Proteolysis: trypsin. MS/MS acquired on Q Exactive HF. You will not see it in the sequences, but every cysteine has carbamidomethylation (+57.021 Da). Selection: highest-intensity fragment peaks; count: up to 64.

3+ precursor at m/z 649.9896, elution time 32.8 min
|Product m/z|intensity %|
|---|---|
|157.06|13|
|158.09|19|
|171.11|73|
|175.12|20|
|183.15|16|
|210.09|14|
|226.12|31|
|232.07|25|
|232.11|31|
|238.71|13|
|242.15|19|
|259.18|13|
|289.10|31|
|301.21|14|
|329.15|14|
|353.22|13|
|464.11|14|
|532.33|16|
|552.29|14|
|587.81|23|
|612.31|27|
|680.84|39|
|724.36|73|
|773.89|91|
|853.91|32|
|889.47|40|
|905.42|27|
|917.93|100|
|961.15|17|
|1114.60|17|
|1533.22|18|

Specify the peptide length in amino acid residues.
Residue count: 19.

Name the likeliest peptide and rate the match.
1) IGACVSGERLTGACGLNGR (near certain, 99%)

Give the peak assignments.
- 158.09: y_1-NH3
- 171.11: b_2
- 175.12: y_1
- 232.07: internal AC
- 242.15: b_3
- 289.10: internal GAC
- 329.15: y_3-NH3
- 587.81: y_11^2
- 680.84: y_13^2
- 724.36: y_14^2
- 773.89: y_15^2
- 905.42: y_9
- 917.93: y_18^2

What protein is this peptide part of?
Defensin alpha 4 (Np4, Q62714, Rattus norvegicus), residues 68 to 86.

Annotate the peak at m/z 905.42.
The identity of the m/z 905.42 peak is y_9: the last 9 residues (TGACGLNGR), charge 1+.

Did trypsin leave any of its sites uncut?
Cleavage was missed after R9, for a total of 1.

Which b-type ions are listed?
b2 and b3.